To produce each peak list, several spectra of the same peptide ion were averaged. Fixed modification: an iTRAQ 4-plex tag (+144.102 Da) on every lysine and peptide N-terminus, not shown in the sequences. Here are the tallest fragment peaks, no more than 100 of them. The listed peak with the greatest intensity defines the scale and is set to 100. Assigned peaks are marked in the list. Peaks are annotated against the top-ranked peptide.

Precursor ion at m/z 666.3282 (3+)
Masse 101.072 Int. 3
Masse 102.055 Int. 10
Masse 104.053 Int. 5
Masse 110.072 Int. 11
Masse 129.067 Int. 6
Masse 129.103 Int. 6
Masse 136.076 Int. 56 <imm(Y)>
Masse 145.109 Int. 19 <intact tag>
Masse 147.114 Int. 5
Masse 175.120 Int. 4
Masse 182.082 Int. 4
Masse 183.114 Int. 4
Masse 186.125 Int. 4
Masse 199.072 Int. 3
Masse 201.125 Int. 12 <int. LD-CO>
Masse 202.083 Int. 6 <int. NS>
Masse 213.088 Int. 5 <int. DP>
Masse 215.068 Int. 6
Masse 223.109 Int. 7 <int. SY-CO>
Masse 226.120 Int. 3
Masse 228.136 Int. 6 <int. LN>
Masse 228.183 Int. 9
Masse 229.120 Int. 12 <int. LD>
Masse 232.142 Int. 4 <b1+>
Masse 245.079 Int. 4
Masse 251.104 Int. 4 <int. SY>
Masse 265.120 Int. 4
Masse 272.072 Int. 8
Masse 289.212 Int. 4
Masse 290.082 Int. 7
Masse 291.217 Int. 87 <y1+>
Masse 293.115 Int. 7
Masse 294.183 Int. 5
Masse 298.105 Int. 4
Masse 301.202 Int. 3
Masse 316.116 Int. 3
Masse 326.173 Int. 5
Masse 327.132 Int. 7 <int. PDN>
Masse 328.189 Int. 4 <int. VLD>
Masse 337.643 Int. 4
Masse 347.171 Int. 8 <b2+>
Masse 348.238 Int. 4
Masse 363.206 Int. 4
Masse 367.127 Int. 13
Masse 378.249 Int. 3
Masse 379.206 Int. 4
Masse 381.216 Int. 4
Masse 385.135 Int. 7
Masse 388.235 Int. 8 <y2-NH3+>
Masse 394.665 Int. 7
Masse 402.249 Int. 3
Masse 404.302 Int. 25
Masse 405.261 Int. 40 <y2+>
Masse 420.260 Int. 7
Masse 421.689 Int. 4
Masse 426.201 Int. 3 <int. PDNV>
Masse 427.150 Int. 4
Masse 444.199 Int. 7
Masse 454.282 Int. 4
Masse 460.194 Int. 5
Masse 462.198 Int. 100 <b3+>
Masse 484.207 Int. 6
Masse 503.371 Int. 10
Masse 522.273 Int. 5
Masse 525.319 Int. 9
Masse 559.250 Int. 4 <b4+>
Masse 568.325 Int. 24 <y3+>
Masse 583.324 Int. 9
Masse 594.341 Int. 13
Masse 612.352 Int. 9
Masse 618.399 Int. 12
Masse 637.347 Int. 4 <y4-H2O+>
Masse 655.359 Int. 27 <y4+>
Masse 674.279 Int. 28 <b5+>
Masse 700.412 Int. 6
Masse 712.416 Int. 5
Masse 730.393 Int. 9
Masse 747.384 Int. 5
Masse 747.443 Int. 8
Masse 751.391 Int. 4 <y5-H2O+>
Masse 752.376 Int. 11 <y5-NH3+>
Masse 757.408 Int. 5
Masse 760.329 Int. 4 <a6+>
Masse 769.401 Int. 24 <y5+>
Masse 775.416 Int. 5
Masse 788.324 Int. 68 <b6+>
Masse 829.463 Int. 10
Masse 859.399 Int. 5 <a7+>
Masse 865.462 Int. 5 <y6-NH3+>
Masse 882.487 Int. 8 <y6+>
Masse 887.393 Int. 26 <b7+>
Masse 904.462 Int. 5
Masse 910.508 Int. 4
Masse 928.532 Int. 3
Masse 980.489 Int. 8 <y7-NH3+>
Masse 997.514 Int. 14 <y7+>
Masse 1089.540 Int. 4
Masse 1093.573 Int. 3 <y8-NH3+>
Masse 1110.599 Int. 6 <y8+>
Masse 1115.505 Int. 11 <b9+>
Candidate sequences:
- SDDPDNVLDLNSYNK (99%)
Mods: only the fixed ones | Bond coverage: 14 of 14 | Residues whose order the peaks leave open: none

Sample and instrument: The sample comes from Plasmodium falciparum. The technique used to fragment the peptides was HCD.